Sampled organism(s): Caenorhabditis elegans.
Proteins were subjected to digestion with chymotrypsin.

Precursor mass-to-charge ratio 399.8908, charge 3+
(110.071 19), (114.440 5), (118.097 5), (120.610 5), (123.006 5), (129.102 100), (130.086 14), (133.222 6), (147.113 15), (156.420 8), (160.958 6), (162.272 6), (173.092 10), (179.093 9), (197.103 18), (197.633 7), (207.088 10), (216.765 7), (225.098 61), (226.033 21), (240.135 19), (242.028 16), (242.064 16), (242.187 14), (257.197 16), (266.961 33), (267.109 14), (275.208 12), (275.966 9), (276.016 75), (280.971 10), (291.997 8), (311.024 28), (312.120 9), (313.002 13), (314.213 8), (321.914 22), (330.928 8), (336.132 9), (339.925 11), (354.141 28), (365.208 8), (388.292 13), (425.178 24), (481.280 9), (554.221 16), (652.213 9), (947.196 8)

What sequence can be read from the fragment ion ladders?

Precursor m/z 399.8908 at 3+ works out to 1196.651 Da neutral mass.

y series (read from the C-terminus; start 19.018, water plus a proton):
y1 147.113: +128.095 = K
y2 275.208: +128.095 = K
y3 388.292: +113.084 = L/I
What remains between the final y ion and the whole peptide (MH+)? 809.37 = an unassigned stretch

b ions read from the N-terminal end; the starting point is a proton (1.007):
b2 225.098: +224.091 = possibly H + S
b3 354.141: +129.043 = E
b4 425.178: +71.037 = A
b5 554.221: +129.043 = E

Joining the ladders at b 554.221 and y 388.292: 256.15 = possibly K + Q

Reading, N- to C-terminus: [224.091 Da]EAE[256.15 Da]LKK (unresolved stretches are given as masses). L is written for L/I.

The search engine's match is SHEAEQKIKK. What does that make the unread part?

SH accounts for the 224.091 gap (calc. 224.091).
QK accounts for the 256.15 gap (calc. 256.154).
The peptide's calculated mass is 1196.651 Da.

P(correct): 0.99
Matched peaks: y1 = 147.113, y2 = 275.208, y3 = 388.292, b2 = 225.098, b3 = 354.141, b4 = 425.178, b5 = 554.221, y1-H2O = 129.102, y1-NH3 = 130.086, y2-H2O = 257.197, y5-NH3 2+ = 314.213, b2-H2O = 207.088, b3-H2O = 336.132, a2 = 197.103, immonium H = 110.071